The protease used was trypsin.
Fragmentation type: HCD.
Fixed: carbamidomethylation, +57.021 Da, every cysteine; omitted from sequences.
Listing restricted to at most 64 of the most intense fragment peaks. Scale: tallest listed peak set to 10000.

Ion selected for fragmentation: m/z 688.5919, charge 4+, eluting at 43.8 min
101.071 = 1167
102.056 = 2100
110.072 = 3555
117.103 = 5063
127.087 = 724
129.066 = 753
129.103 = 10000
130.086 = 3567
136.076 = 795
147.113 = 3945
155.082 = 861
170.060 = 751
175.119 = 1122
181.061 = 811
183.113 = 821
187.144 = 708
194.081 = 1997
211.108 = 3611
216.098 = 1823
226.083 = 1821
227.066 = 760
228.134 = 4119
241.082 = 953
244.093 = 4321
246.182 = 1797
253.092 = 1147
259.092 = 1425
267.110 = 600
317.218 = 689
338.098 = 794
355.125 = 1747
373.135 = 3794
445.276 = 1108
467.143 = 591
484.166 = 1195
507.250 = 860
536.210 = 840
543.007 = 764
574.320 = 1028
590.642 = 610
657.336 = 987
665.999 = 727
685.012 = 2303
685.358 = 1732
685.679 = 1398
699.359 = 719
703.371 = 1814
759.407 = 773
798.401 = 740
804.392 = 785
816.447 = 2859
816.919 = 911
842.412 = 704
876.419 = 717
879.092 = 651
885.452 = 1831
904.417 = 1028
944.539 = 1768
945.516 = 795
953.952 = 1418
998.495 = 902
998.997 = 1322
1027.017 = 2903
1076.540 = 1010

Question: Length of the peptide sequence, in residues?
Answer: The peptide has 25 residues.

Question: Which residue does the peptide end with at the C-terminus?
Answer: Lysine, K.

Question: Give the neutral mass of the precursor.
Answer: 2750.338 Da, which is the difference m/z − 1.00728 multiplied by 4.

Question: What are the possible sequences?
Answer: VQNEEVGPEHDSQETKKLEEGAAVK
Match confidence: confident
Not ruled out: none found

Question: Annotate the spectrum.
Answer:
* 147.113 = y1
* 246.182 = y2
* 317.218 = y3
* 445.276 = y5
* 574.320 = y6
* 703.371 = y7
* 816.447 = y8
* 944.539 = y9
* 759.407 = y14++
* 816.919 = y15++
* 885.452 = y16++
* 590.642 = y16+++
* 998.495 = y18++
* 665.999 = y18+++
* 1027.017 = y19++
* 685.012 = y19+++
* 1076.540 = y20++
* 228.134 = b2
* 904.417 = b16++
* 129.103 = y1-H2O
* 130.086 = y1-NH3
* 685.358 = y7-H2O
* 211.108 = b2-NH3
* 127.087 = internal GP-CO
* 129.066 = internal GA
* 155.082 = internal GP
* 216.098 = internal SQ
* 226.083 = internal NE-H2O
* 241.082 = internal EE-H2O
* 244.093 = internal NE
* 253.092 = internal HD
* 259.092 = internal EE
* 267.110 = internal EH
* 355.125 = internal NEE-H2O
* 373.135 = internal NEE
* 101.071 = imm(Q)
* 102.056 = imm(E)
* 110.072 = imm(H)
* 998.997 = y18++ iso1

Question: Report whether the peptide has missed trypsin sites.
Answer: 2 found, after K16 and K17.

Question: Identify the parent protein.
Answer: CapZ-interacting protein (RCSD1, Q6JBY9), residues 322 to 346.

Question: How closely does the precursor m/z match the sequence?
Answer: From the calculated m/z, 688.5912, an error of +0.9 ppm follows.